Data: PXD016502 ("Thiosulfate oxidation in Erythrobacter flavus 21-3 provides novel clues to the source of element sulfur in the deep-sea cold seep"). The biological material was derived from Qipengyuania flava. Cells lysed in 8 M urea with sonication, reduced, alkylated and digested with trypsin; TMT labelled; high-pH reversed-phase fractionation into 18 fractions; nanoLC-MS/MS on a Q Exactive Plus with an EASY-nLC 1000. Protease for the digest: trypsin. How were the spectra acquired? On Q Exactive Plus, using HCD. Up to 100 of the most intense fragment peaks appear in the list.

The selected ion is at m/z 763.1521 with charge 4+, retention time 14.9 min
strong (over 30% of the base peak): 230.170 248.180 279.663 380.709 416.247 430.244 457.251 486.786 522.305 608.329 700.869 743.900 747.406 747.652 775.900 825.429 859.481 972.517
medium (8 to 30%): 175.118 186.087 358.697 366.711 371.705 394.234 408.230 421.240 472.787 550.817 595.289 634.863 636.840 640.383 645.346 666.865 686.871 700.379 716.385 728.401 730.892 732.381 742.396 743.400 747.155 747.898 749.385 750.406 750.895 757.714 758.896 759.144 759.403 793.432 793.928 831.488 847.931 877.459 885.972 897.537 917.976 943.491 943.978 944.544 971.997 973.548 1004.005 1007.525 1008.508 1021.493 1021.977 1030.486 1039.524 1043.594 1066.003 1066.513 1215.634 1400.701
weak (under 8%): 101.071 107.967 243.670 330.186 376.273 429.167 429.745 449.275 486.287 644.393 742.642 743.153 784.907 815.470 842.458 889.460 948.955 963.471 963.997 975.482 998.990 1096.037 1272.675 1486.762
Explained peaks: 175.118 -> y1, 457.251 -> y4, 666.865 -> y10²⁺, 732.381 -> y11²⁺, 775.900 -> y12²⁺, 825.429 -> y13²⁺, 889.460 -> y14²⁺, 917.976 -> y15²⁺, 975.482 -> y16²⁺, 1004.005 -> y17²⁺, 1039.524 -> y18²⁺, 279.663 -> b3²⁺, 330.186 -> b4²⁺, 380.709 -> b5²⁺, 859.481 -> b6, 430.244 -> b6²⁺, 486.786 -> b7²⁺, 1043.594 -> b8, 522.305 -> b8²⁺, 550.817 -> b9²⁺, 1215.634 -> b10, 608.329 -> b10²⁺, 1272.675 -> b11, 636.840 -> b11²⁺, 700.869 -> b12²⁺, 750.406 -> b13²⁺, 793.928 -> b14²⁺, 634.863 -> y10-CH4SO²⁺, 743.900 -> y12-CH4SO²⁺, 793.432 -> y13-CH4SO²⁺, 885.972 -> y15-CH4SO²⁺, 943.491 -> y16-CH4SO²⁺, 971.997 -> y17-CH4SO²⁺, 742.396 -> b5-H2O, 371.705 -> b5-H2O²⁺, 842.458 -> b6-NH3, 421.240 -> b6-H2O²⁺, 784.907 -> b14-H2O²⁺, 831.488 -> a6, 747.155 -> p-CH4SO⁴⁺, 758.896 -> p-NH3⁴⁺, 186.087 -> internal-GQ, 101.071 -> immonium Q, 230.170 -> cleaved tag, 747.406 -> p-CH4SO⁴⁺ isotope, 747.652 -> p-CH4SO⁴⁺ 2nd isotope, 747.898 -> p-CH4SO⁴⁺ 3rd isotope, 759.144 -> p-NH3⁴⁺ isotope
Peptide: [TMT6plex]-RGDTTVIAGDGQVSMGNTVM[Oxidation]K[TMT6plex]PNAR (fairly confident); else [TMT6plex]-RGDTTVIAGDGQVSM[Oxidation]GNTVMK[TMT6plex]PNAR (doubtful)
The site of the modification is ambiguous.
Formula: C120[13C]8H219N37[15N]2O42S2 | Calculated monoisotopic mass: 3048.5850 Da | Bond coverage: 15 of 24 | Protein match: ATP-dependent protease subunit HslV (hslV, A0A3T1CL36) | Position in protein: 23-47 | Organism: Qipengyuania flava | Measured neutral mass: 3048.579 Da | Order not fixed by the main ion series: R1-D3, G16-K21, P22-A24